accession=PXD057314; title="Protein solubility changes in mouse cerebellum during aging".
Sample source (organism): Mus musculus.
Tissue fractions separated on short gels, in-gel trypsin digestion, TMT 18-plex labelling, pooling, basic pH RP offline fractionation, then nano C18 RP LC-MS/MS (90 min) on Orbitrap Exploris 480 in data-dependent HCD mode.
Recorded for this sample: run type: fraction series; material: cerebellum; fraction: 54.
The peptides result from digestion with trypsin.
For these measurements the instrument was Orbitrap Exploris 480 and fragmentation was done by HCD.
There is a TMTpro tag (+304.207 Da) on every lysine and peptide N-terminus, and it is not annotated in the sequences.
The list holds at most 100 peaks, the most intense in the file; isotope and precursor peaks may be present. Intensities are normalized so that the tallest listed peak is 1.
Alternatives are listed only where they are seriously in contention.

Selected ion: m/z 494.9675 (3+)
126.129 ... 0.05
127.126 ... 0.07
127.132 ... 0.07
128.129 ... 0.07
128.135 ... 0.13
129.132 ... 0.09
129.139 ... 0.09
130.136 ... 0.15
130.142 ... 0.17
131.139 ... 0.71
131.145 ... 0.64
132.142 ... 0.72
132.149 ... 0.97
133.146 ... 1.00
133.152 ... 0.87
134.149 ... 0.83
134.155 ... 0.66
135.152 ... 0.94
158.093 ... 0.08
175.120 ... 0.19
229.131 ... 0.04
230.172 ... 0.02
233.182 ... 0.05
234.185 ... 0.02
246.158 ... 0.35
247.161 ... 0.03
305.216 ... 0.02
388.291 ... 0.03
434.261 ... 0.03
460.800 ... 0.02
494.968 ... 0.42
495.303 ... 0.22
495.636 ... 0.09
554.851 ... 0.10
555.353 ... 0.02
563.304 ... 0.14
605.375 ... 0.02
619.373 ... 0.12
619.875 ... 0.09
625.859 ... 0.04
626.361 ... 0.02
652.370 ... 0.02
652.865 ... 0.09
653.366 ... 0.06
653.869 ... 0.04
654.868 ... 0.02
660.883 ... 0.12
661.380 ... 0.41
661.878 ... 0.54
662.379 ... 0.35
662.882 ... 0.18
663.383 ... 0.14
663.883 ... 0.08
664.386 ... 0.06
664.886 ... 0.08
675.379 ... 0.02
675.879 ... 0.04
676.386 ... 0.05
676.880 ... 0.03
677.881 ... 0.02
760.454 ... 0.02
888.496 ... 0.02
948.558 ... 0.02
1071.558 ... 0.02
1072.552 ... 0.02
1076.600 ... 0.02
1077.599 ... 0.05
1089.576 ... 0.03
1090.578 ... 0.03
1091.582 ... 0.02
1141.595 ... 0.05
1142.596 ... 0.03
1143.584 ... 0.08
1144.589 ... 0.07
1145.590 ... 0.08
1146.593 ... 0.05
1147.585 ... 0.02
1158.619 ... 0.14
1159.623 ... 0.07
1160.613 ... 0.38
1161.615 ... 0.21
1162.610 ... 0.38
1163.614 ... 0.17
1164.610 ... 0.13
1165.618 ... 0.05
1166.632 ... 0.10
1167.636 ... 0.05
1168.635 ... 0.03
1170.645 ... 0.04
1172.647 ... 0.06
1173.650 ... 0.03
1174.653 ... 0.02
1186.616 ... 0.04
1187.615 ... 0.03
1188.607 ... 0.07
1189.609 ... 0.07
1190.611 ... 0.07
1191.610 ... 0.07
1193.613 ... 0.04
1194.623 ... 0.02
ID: EELKEAR
Est. probability: 90%
Not ruled out: EEIKEAR (confidence 5%)
Leucine and isoleucine cannot be told apart here.
Calculated mass: 1481.8699 Da
Precursor error: +7.3 ppm
Share of listed intensity explained: 65%
Bond coverage: 6 of 6
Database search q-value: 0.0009
Measured neutral mass: 1481.881 Da
Order not shown by the fragments: none
Annotated peaks (best match):
y1 +R	175.120
y2 +A	246.158
y5(2+) +LKE	460.800
b1 +E	434.261
b2 +E	563.304
b3 +L	676.386
b4(2+) +K	554.851
b5(2+) +E	619.373
y1-NH3	158.093
y2-NH3	229.131
precursor(3+)	494.968
intact tag	305.216
reporter	126.129
reporter	127.126
reporter	127.132
reporter	128.129
reporter	128.135
reporter	129.132
reporter	129.139
reporter	130.136
reporter	130.142
reporter	131.139
reporter	131.145
reporter	132.142
reporter	132.149
reporter	133.146
reporter	133.152
reporter	134.149
reporter	134.155
reporter	135.152
y2 iso1	247.161
precursor(3+) iso1	495.303
precursor(3+) iso2	495.636
b4(2+) iso1	555.353
b5(2+) iso1	619.875